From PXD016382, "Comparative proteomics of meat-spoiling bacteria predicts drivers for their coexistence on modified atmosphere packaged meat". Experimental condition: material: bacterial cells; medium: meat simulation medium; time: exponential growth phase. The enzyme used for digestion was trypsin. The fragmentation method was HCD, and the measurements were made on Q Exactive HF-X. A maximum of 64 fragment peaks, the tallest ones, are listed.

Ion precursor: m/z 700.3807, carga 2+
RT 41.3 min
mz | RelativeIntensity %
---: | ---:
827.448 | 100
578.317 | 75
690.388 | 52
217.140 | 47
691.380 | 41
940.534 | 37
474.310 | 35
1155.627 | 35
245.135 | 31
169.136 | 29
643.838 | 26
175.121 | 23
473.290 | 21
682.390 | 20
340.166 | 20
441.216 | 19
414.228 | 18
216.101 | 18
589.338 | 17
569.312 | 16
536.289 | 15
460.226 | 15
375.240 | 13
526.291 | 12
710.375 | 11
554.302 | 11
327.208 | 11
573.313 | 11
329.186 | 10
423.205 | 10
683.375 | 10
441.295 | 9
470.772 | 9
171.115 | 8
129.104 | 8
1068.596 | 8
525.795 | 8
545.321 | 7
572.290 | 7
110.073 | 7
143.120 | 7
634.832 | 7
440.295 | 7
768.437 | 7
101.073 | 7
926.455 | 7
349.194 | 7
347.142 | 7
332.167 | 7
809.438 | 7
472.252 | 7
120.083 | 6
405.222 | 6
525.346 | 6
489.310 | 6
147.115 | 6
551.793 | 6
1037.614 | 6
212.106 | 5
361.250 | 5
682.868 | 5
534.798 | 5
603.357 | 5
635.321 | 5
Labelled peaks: 101.073 immonium Q, 110.073 immonium H, 175.121 y1, 216.101 int(SQ), 217.140 a2, 245.135 b2, 329.186 int(SQL), 332.167 b3, 347.142 int(MSQ), 375.240 y3, 405.222 y7-H2O²⁺, 414.228 y7²⁺, 460.226 b4, 470.772 y8²⁺, 474.310 y4, 525.795 y9-H2O²⁺, 526.291 y9-NH3²⁺, 534.798 y9²⁺, 545.321 a5, 569.312 y10-H2O²⁺, 573.313 b5, 578.317 y10²⁺, 589.338 y5, 634.832 y11-H2O²⁺, 635.321 y11-NH3²⁺, 643.838 y11²⁺, 690.388 y6, 691.380 parent-H2O²⁺, 710.375 b6, 809.438 y7-H2O, 827.448 y7, 926.455 b8, 940.534 y8, 1068.596 y9, 1155.627 y10
Peptide matches:
- LMSQLHTDVSLR, 99%
Modifications: none
Formula: C59H102N18O19S
Precursor error: +12.8 ppm
Share of listed intensity explained: 72%
Cleavages seen: 10 of 11
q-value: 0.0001
Observed mass: 1398.747 Da
Residues the ladder does not order: S10-L11